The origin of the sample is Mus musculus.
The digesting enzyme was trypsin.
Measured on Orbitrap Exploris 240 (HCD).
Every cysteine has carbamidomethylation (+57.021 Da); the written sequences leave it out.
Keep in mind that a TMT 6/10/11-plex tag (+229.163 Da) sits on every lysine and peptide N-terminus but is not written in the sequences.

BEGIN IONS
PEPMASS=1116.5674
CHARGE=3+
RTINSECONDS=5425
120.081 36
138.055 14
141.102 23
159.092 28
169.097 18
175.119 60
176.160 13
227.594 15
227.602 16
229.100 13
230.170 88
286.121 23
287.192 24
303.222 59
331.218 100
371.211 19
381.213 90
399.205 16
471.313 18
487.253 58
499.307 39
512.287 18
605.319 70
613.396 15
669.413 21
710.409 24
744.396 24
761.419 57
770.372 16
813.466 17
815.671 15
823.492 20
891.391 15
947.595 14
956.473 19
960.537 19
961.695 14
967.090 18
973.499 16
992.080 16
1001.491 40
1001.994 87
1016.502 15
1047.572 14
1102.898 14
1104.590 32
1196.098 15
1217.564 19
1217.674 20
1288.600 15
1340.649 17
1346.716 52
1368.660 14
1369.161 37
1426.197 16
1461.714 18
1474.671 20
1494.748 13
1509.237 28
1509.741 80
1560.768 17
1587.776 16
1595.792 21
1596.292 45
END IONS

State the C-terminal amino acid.
R, arginine.

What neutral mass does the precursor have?
3346.680 Da [(m/z − 1.00728) × 3].

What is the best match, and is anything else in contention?
TPALGGSFSGLEPMGLLWAMEPDRPFWR
ID confidence: 99%
Alternatives: none

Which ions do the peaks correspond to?
120.08,Imm-F
141.10,PA-CO internal
159.09,Imm-W
169.10,PA internal
175.12,y1
229.10,PM internal
230.17,intact tag
286.12,PMG internal
303.22,a1
331.22,b1
381.21,y5²⁺
399.21,PMGL internal
471.31,a3
487.25,y7²⁺
499.31,b3
512.29,PMGLL internal
605.32,y4
669.41,b5
744.40,y5-NH3
761.42,y5
813.47,b7
956.47,y7-NH3
960.54,b8
973.50,y7
1001.49,y16²⁺
1001.99,y16²⁺+i
1047.57,b9
1104.59,b10
1217.67,b11
1346.72,b12
1368.66,y24²⁺
1369.16,y24²⁺+i
1509.24,y27²⁺
1509.74,y27²⁺+i

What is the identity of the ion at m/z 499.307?
The signal at m/z 499.307 is annotated b3: the first 3 residues (TPA), charge 1+.

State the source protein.
Acyl-coenzyme A thioesterase 1 (Acot1, O55137), residues 65 to 92; the same sequence is also encoded elsewhere (other genes: 3).

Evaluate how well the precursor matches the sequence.
Theoretical m/z = 1116.5684, thus error = -0.9 ppm.